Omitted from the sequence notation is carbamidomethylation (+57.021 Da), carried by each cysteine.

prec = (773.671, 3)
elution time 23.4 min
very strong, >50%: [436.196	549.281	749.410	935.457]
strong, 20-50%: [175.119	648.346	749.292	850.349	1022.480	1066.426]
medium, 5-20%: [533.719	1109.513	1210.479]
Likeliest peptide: SRDSSTDTTDSGSSGETVICTR
Probability: 0.99
Modified residues: only the fixed ones
Matched intensity: 100%
Cleavages seen: 11 of 21
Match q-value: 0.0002
Source protein: Uncharacterized protein (BN1205_011120, B9QIC0)
Residues: 24-45
Species: Toxoplasma gondii
Precursor neutral mass: 2317.991 Da
Order not fixed by the main ion series: S1-D7, T9-D10, S11-G12, G15-E16, C20-T21
Ions assigned: {"y1 +R": 175.12, "y3 +CT": 436.20, "y4 +I": 549.28, "y5 +V": 648.35, "y6 +T": 749.41, "y8 +GE": 935.46, "y9 +S": 1022.48, "y10 +S": 1109.51, "b7": 749.29, "b8 +T": 850.35, "b10 +TD": 1066.43, "b10^2": 533.72, "b12 +SG": 1210.48}

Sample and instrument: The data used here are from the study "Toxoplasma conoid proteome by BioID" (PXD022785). Sample origin: Toxoplasma gondii RH. Sample conditions: strain: RH Δku80 TATi; material: tachyzoites; treatment: biotin; dose: 150 µM; time: 24 h; medium: ED1 medium in human foreskin fibroblasts; extract: streptavidin pulldown. Protease for the digest: trypsin. MS instrument: Q Exactive.